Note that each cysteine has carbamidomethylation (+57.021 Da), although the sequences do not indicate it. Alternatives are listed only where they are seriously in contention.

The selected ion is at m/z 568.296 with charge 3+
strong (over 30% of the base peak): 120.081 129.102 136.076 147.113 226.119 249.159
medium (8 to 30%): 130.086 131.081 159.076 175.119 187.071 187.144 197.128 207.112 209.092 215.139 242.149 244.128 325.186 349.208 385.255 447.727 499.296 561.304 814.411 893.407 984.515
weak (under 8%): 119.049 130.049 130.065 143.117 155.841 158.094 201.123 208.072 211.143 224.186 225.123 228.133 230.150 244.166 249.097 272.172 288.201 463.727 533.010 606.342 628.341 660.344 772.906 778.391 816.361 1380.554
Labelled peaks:
120.081: Imm-F
131.081: a2
158.094: y1-NH3
159.076: b2
175.119: y1
288.201: y2
325.186: internal NPI
385.255: y3
499.296: y4
628.341: y5
772.906: y14(2+)
814.411: y7
984.515: y9
Best match: ASGLDKFGIDAENPIR
Confidence: 99%
Modifications: none | Chemical formula: C74H119N21O25 | Matched intensity: 22% | Cleavages seen: 8 of 15 | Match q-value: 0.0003 | From protein: Cytosol aminopeptidase domain-containing protein (TRIADDRAFT_64124, B3S3I0) | Observed mass: 1701.866 Da | Stretches of unproven order: A1-S2, G3-F7, G8-I9, D10-A11

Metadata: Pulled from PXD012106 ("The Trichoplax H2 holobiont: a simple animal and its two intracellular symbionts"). The specimen is from Trichoplax sp. H2. Experimental condition: material: whole animals. Digestion protease: trypsin. Recorded with HCD fragmentation (instrument: Q Exactive).